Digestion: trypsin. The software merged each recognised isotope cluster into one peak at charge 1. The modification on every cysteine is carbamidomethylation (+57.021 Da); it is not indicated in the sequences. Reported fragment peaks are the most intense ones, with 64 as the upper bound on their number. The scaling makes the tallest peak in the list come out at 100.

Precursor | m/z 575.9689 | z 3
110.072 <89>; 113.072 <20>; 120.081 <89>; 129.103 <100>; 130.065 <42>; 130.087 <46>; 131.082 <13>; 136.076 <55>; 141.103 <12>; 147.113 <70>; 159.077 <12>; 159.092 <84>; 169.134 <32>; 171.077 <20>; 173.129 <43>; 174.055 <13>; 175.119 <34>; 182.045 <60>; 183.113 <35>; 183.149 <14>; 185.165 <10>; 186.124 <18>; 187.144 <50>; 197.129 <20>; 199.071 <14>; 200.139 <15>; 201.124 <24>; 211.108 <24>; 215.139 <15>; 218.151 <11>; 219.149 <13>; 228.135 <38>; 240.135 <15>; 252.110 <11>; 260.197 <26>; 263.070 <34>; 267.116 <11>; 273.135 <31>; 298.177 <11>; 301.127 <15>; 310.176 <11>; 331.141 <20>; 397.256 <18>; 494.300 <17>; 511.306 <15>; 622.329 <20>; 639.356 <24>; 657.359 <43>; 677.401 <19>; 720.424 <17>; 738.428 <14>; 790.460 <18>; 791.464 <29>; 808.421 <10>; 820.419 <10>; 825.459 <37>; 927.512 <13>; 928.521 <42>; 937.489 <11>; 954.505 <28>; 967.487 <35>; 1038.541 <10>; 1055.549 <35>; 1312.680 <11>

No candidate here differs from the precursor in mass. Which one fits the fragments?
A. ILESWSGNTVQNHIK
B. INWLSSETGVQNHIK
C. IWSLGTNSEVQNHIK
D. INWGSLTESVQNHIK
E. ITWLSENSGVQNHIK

Pick D, INWGSLTESVQNHIK. Matched b and y ion counts: 6 for A, 8 for B, 7 for C, 10 for D and 7 for E.

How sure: 0.99
Assigned peaks: 147.113 -> y1 | 260.197 -> y2 | 397.256 -> y3 | 639.356 -> y5 | 738.428 -> y6 | 825.459 -> y7 | 954.505 -> y8 | 1055.549 -> y9 | 1312.680 -> y12 | 228.135 -> b2 | 129.103 -> y1-H2O | 130.087 -> y1-NH3 | 622.329 -> y5-NH3 | 211.108 -> b2-NH3 | 200.139 -> a2 | 331.141 -> internal WGS | 110.072 -> imm H | 159.092 -> imm W